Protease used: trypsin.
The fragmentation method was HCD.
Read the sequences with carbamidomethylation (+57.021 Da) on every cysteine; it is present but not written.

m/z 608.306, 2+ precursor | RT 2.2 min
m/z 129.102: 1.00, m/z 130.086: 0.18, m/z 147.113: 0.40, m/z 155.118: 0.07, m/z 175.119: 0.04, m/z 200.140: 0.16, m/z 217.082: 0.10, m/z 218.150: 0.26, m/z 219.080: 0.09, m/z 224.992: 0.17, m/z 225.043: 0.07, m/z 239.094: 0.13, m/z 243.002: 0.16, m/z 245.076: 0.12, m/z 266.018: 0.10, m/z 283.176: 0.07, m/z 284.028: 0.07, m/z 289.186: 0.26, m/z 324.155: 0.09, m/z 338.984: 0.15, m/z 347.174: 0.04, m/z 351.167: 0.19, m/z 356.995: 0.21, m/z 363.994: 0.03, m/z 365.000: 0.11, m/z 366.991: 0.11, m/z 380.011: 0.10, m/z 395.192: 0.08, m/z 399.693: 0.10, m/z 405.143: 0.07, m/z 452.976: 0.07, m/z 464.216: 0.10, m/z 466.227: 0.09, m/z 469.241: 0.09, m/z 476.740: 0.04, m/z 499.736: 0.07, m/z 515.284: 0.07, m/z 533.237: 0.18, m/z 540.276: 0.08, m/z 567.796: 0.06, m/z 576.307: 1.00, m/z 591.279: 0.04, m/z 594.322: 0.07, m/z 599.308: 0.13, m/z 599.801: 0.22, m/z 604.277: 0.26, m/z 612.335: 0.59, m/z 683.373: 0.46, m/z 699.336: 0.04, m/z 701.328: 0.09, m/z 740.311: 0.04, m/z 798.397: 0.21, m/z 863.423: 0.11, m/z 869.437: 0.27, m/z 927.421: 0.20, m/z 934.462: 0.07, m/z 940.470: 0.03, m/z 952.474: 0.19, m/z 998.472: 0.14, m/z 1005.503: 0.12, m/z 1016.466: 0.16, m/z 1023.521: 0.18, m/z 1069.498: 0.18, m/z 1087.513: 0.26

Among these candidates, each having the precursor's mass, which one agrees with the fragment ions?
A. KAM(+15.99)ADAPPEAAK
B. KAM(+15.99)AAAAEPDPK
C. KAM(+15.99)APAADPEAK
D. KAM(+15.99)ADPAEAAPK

Candidate A: KAM(+15.99)ADAPPEAAK. The number of matched b and y ions is 21 for A, 8 for B, 11 for C and 13 for D.

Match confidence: firm, 99%
Fragment assignments: 147.113 y1; 218.150 y2; 289.186 y3; 515.284 y5; 612.335 y6; 683.373 y7; 869.437 y9; 1016.466 y10; 1087.513 y11; 200.140 b2; 347.174 b3; 533.237 b5; 604.277 b6; 701.328 b7; 351.167 b7++; 399.693 b8++; 927.421 b9; 464.216 b9++; 998.472 b10; 499.736 b10++; 1069.498 b11; 129.102 y1-H2O; 130.086 y1-NH3; 594.322 y6-H2O; 952.474 y10-CH4SO; 283.176 b3-CH4SO; 469.241 b5-CH4SO; 540.276 b6-CH4SO; 863.423 b9-CH4SO; 934.462 b10-CH4SO; 1005.503 b11-CH4SO; 576.307 p-CH4SO++; 599.308 p-H2O++; 219.080 internal-AM(+15.99); 324.155 internal-PPE; 395.192 internal-APPE; 405.143 internal-AM(+15.99)AD; 466.227 internal-PPEAA